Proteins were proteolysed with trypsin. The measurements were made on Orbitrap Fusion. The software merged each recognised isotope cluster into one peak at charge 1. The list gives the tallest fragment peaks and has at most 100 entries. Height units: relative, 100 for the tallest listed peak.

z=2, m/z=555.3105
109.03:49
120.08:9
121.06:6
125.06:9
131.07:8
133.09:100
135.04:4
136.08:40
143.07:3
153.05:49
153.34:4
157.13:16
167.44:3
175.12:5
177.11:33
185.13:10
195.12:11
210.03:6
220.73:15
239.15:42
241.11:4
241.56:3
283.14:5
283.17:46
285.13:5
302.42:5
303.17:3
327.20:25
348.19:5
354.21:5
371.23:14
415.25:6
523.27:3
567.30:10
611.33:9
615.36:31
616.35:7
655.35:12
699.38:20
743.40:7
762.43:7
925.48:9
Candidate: ALYFPFPVR
Probability: 95%
Modifications: none | Intensity explained: 21% | Cleavages seen: 4 of 8 | Measured neutral mass: 1108.606 Da | Order not shown by the fragments: A1-L2, P5-V8
Ion assignments:
y1: 175.12
y5: 615.36
y6: 762.43
y7: 925.48
b2: 185.13
b3: 348.19
y3-17: 354.21
a2: 157.13
immonium F: 120.08
immonium Y: 136.08